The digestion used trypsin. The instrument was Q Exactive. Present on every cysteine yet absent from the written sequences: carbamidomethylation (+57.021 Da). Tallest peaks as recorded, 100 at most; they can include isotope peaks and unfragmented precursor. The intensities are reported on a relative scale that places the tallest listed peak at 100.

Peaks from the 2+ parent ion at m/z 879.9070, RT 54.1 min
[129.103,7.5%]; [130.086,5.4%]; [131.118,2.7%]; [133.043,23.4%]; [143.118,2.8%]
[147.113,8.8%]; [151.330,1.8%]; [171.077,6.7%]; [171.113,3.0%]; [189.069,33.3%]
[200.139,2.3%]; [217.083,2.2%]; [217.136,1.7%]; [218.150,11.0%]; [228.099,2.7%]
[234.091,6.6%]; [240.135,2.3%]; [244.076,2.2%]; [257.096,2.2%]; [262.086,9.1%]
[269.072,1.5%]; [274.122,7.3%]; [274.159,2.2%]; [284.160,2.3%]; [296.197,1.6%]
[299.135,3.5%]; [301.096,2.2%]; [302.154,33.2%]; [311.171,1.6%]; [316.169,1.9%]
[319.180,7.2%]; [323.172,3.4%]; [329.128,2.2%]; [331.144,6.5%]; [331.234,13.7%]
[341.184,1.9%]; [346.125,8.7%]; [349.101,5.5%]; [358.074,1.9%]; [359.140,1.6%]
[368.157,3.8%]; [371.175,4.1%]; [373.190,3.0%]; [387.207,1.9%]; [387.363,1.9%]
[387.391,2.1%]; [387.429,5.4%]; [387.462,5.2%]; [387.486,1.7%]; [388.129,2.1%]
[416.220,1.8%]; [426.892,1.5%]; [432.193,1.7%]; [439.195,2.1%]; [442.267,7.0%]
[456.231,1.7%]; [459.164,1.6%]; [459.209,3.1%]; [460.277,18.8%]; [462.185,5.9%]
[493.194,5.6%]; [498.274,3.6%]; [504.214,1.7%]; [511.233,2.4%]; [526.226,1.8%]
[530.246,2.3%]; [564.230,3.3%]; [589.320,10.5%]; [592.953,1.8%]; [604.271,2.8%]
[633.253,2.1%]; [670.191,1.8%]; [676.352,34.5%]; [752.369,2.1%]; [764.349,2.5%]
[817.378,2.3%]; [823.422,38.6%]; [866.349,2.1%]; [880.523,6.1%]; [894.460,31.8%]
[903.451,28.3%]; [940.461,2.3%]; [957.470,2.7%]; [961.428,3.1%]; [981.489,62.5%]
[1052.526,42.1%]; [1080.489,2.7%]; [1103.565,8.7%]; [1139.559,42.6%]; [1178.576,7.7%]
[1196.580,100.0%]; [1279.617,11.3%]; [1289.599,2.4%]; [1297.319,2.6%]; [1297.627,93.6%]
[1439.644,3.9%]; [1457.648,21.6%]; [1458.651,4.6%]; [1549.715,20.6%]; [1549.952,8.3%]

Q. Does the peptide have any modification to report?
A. No, none to report.

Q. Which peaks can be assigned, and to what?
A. y1 +K (147.11), y2 +A (218.15), y3 +L (331.23), y4 +E (460.28), y5 +E (589.32), y6 +S (676.35), y7 +F (823.42), y8 +A (894.46), y9 +S (981.49), y10 +A (1052.53), y11 +S (1139.56), y12 +G (1196.58), y13 +T (1297.63), y14 +C (1457.65), b2 +MG (189.07), b3 +L (302.15), b4 +C (462.19), y1-H2O (129.10), y1-NH3 (130.09), y2-H2O (200.14), y4-H2O (442.27), y12-H2O (1178.58), y13-H2O (1279.62), y14-H2O (1439.64), a3 (274.16), internal GL-CO (143.12), internal GL (171.11), internal SE (217.08), internal CT-CO (234.09), internal CT-H2O (244.08), internal CT (262.09), internal LC (274.12), internal GLC (331.14), internal SEE (346.13), internal GLCT (432.19), internal SEEL (459.21), internal FSEE (493.19), immonium C(cam) (133.04), y14 13C (1458.65)

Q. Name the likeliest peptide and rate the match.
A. {"MGLCTGSASAFSEELAK": "secure"}

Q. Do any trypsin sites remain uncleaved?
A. None.

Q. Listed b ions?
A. b2, b3 and b4.

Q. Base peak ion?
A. m/z 1196.580 is labelled y12, which refers to the last 12 residues (GSASAFSEELAK), charge 1+.